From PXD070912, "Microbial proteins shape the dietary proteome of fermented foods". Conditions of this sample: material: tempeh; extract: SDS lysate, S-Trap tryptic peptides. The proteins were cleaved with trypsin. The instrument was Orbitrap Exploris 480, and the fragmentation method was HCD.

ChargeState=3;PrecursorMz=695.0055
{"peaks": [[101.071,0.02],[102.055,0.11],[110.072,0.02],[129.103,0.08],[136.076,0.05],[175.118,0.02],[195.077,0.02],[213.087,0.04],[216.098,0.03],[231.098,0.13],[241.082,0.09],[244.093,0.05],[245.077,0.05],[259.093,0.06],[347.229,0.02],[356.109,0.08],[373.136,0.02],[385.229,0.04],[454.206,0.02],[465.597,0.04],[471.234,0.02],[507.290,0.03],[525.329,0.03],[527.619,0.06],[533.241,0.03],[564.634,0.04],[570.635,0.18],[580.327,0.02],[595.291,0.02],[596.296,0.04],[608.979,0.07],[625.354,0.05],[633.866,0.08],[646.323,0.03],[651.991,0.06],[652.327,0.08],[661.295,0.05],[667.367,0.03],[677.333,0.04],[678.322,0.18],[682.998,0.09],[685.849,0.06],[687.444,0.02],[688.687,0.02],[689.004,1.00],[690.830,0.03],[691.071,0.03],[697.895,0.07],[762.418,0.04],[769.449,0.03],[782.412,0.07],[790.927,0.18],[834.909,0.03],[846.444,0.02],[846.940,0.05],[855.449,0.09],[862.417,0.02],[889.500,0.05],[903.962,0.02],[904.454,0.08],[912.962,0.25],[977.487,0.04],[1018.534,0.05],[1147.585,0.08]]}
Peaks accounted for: 175.118 = y1, 525.329 = y4, 769.449 = y6, 385.229 = y6++, 507.290 = y8++, 633.866 = y10++, 697.895 = y11++, 762.418 = y12++, 790.927 = y13++, 855.449 = y14++, 570.635 = y14+++, 912.962 = y15++, 608.979 = y15+++, 977.487 = y16++, 651.991 = y16+++, 259.093 = b2, 625.354 = y10-NH3++, 782.412 = y13-NH3++, 846.444 = y14-H2O++, 846.940 = y14-NH3++, 903.962 = y15-H2O++, 904.454 = y15-NH3++, 241.082 = b2-H2O, 356.109 = b3-H2O, 102.055 = a1, 231.098 = a2, 689.004 = precursor-H2O+++, 245.077 = int ED, 101.071 = immonium Q, 652.327 = y16+++ isotope
Suggested sequence: EEDEGEQPRPFPFPRPR
Confidence: high
PTMs: none; Error: +1.3 ppm; Precursor neutral mass: 2081.995 Da; Stretches of unproven order: P8-R9, P10-F11, P12-F13, P14-P16